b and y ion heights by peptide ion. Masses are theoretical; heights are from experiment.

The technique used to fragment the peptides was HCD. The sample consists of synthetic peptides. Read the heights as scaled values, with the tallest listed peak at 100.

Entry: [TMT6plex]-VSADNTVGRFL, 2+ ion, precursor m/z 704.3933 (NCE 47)
132.102/4[y1]  279.170/33[y2]  329.239/67[b1]
416.271/44[b2]  435.271/8[y3]  487.308/29[b3]
492.293/15[y4]  565.312/3[b9++]  591.361/9[y5]
602.335/100[b4]  692.409/5[y6]  716.378/53[b5]
806.452/37[y7]  817.425/25[b6]  916.494/4[b7]
921.479/3[y8]  973.515/4[b8]  992.516/5[y9]
1079.548/6[y10]

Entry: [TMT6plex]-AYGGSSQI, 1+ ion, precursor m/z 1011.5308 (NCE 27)
260.160/5[y2]  301.207/55[b1]  464.271/83[b2]
521.292/35[b3]  578.314/35[b4]  665.346/53[b5]
711.331/27[y7]  752.378/52[b6]  880.436/100[b7]

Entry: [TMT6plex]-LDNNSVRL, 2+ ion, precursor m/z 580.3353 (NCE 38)
132.102/18[y1]  288.203/10[y2]  343.254/32[b1]
387.271/11[y3]  458.281/100[b2]  474.303/8[y4]
514.788/64[b7++]  572.324/57[b3]  588.346/10[y5]
686.367/50[b4]  702.389/75[y6]  773.399/65[b5]
817.416/30[y7]  872.468/23[b6]